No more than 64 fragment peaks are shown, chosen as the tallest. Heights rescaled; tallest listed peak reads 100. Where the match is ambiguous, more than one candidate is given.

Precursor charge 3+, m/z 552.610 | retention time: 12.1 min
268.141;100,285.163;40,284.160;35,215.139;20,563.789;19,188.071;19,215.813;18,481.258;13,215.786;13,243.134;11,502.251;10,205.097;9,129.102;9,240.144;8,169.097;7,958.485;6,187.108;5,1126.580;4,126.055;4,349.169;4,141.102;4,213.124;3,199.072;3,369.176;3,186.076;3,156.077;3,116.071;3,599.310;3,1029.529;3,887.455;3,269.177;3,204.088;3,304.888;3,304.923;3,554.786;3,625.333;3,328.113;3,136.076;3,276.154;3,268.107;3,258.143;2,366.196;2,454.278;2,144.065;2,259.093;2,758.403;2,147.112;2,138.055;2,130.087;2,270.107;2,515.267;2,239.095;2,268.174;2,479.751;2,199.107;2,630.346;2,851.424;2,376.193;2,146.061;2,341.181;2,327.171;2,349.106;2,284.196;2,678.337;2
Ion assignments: 215.139 a2; 563.789 y10(2+); 243.134 b2; 502.251 y4; 129.102 y1-H2O; 958.485 y8; 1126.580 y10; 369.176 PAAE internal; 599.310 y11(2+); 1029.529 y9; 887.455 y7; 554.786 y10-H2O(2+); 625.333 PAAEQK internal; 276.154 y2; 258.143 y2-H2O; 758.403 y6; 147.112 y1; 130.087 y1-NH3; 515.267 y9(2+); 479.751 y8(2+); 630.346 y5
Ranked matches:
1) LEESAPAAEQKPEEK (very strong)
PTMs: none
Molecular formula: C70H114N18O28
Calculated monoisotopic mass: 1654.8050 Da
Taxon: Hermetia illucens
Neutral mass: 1654.808 Da
Order not shown by the fragments: L1-E2, E3-S4, P12-E13

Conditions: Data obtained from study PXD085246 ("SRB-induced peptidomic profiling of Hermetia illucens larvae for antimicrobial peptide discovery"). Biological source: Hermetia illucens. Prep note: protease digestion skipped. Spectra were recorded on Q Exactive HF-X using HCD fragmentation.